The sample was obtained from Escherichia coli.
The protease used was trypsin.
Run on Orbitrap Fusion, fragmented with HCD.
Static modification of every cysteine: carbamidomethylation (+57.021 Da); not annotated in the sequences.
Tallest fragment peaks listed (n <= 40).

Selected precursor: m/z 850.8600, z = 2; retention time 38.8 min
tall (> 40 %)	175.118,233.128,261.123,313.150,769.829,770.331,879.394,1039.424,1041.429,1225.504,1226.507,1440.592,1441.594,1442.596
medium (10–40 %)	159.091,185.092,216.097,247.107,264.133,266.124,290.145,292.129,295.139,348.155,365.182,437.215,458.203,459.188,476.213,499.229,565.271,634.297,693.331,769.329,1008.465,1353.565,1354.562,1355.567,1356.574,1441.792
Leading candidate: YPSQWCGEQQFDR - confident
Molecular formula: C74H101N21O24S
Calculated monoisotopic mass: 1699.7049 Da
Error: +0.3 ppm
Protein: Ribosomal RNA small subunit methyltransferase B (rsmB, Q8XEE5)
Protein's organism: Escherichia coli
Observed mass: 1699.705 Da
Residues whose order the peaks leave open: G7-E8
Peak annotations: W immonium = 159.09; y1 = 175.12; internal PS = 185.09; internal SQ = 216.10; a2 = 233.13; b2 = 261.12; y2 = 290.15; internal PSQ-H2O = 295.14; internal PSQ = 313.15; b3 = 348.16; y3 = 437.22; b4-H2O = 458.20; b4-NH3 = 459.19; b4 = 476.21; internal PSQW = 499.23; y4 = 565.27; y5 = 693.33; y12++ = 769.33; y12++ iso1 = 769.83; y12++ iso2 = 770.33; y7 = 879.39; y8 = 1039.42; y9 = 1225.50; y9 iso1 = 1226.51; y10 = 1353.57; y10 iso1 = 1354.56; y10 iso2 = 1355.57; y10 iso3 = 1356.57; y11 = 1440.59; y11 iso1 = 1441.59; y11 iso2 = 1442.60